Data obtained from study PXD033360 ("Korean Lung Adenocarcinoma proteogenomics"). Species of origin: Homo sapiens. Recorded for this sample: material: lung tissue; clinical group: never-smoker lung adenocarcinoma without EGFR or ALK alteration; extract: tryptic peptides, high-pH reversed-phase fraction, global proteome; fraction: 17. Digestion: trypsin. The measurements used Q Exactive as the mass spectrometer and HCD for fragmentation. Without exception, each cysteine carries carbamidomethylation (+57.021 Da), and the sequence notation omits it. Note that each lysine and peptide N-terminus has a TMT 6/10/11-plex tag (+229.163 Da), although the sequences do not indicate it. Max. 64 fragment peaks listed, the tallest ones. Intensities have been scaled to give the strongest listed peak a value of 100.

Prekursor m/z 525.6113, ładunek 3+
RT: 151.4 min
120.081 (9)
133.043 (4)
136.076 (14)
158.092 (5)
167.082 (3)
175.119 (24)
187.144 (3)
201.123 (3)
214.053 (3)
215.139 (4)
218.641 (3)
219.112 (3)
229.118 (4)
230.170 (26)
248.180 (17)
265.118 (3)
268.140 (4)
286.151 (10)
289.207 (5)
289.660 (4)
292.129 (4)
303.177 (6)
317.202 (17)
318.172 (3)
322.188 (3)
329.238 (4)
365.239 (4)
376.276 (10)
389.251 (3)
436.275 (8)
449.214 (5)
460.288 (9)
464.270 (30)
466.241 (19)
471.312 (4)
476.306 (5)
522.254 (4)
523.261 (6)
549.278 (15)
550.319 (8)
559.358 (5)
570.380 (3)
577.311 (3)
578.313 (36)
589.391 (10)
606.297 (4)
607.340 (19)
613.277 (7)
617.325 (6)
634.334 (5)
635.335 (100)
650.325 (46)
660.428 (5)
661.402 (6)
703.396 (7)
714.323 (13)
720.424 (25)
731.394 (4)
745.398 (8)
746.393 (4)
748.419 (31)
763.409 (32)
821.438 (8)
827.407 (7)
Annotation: 120.081: immonium F; 136.076: immonium Y; 158.092: y1-17; 175.119: y1; 187.144: internal LT-28; 215.139: internal LT; 230.170: intact tag; 286.151: y2-17; 289.207: a1; 292.129: internal YQ; 303.177: y2; 317.202: b1; 436.275: a2; 449.214: y3-17; 464.270: b2; 466.241: y3; 549.278: y4-64; 550.319: a3; 578.313: b3; 607.340: a4; 613.277: y4; 617.325: b4-18; 635.335: b4; 650.325: y5-64; 714.323: y5; 720.424: a5; 731.394: b5-17; 748.419: b5; 763.409: y6-64; 827.407: y6
Candidates: {"SFNGLLTM[Oxidation]YQR": 0.99}
Formula: C67[13C]4H112N17[15N]O20S | Calculated mass: 1573.8126 Da | Backbone bonds with an ion: 10 of 10 | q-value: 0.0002 | From protein: Laminin subunit beta-3 (LAMB3, Q13751) | Location: 688-698 | Species: Homo sapiens | Precursor neutral mass: 1573.812 Da | Order not shown by the fragments: none